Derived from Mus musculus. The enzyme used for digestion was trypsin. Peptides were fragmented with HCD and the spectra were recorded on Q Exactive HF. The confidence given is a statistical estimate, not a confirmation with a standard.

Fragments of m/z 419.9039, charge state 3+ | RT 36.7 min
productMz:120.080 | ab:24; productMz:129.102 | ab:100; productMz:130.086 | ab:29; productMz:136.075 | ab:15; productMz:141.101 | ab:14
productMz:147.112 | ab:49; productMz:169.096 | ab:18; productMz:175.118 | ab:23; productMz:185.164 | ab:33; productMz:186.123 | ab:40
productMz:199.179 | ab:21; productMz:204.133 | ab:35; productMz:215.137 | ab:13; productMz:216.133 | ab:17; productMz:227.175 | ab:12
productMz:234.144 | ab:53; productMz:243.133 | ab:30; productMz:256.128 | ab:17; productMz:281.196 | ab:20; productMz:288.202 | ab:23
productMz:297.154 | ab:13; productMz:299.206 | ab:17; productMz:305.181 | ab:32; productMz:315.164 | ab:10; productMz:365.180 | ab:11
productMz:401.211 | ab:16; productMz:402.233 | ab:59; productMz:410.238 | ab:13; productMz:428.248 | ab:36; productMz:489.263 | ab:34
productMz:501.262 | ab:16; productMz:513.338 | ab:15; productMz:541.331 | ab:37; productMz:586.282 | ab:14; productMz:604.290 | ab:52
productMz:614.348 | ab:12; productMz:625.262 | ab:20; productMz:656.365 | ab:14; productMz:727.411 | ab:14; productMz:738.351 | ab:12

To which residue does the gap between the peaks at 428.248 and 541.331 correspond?
Gap of 113.083 observed, consistent with residue mass 113.084 for leucine or isoleucine (L/I).

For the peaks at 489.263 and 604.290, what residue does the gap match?
Observed difference: 115.027. Matching residue: aspartate (D). Residue mass: 115.027.

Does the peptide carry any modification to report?
The answer is no.

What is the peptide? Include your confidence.
* GKIEILDSPASK (0.99)

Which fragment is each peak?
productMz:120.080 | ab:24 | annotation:?; productMz:129.102 | ab:100 | annotation:y1-H2O; productMz:130.086 | ab:29 | annotation:y1-NH3; productMz:136.075 | ab:15 | annotation:?; productMz:141.101 | ab:14 | annotation:b3-H2O^2
productMz:147.112 | ab:49 | annotation:y1; productMz:169.096 | ab:18 | annotation:b2-NH3; productMz:175.118 | ab:23 | annotation:?; productMz:185.164 | ab:33 | annotation:?; productMz:186.123 | ab:40 | annotation:b2
productMz:199.179 | ab:21 | annotation:internal-IL-CO; productMz:204.133 | ab:35 | annotation:?; productMz:215.137 | ab:13 | annotation:internal-IE-CO; productMz:216.133 | ab:17 | annotation:y2-H2O; productMz:227.175 | ab:12 | annotation:internal-IL
productMz:234.144 | ab:53 | annotation:y2; productMz:243.133 | ab:30 | annotation:internal-IE; productMz:256.128 | ab:17 | annotation:internal-SPA; productMz:281.196 | ab:20 | annotation:b3-H2O; productMz:288.202 | ab:23 | annotation:?
productMz:297.154 | ab:13 | annotation:?; productMz:299.206 | ab:17 | annotation:b3; productMz:305.181 | ab:32 | annotation:y3; productMz:315.164 | ab:10 | annotation:?; productMz:365.180 | ab:11 | annotation:?
productMz:401.211 | ab:16 | annotation:?; productMz:402.233 | ab:59 | annotation:y4; productMz:410.238 | ab:13 | annotation:b4-H2O; productMz:428.248 | ab:36 | annotation:b4; productMz:489.263 | ab:34 | annotation:y5
productMz:501.262 | ab:16 | annotation:?; productMz:513.338 | ab:15 | annotation:a5; productMz:541.331 | ab:37 | annotation:b5; productMz:586.282 | ab:14 | annotation:y6-H2O; productMz:604.290 | ab:52 | annotation:y6
productMz:614.348 | ab:12 | annotation:?; productMz:625.262 | ab:20 | annotation:?; productMz:656.365 | ab:14 | annotation:?; productMz:727.411 | ab:14 | annotation:?; productMz:738.351 | ab:12 | annotation:?

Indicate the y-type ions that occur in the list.
y1, y2, y3, y4, y5 and y6.

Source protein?
NOP protein chaperone 1 (Nopchap1, Q9CX66), residues 170 to 181.

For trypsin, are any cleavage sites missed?
Count: 1. Location: after K2.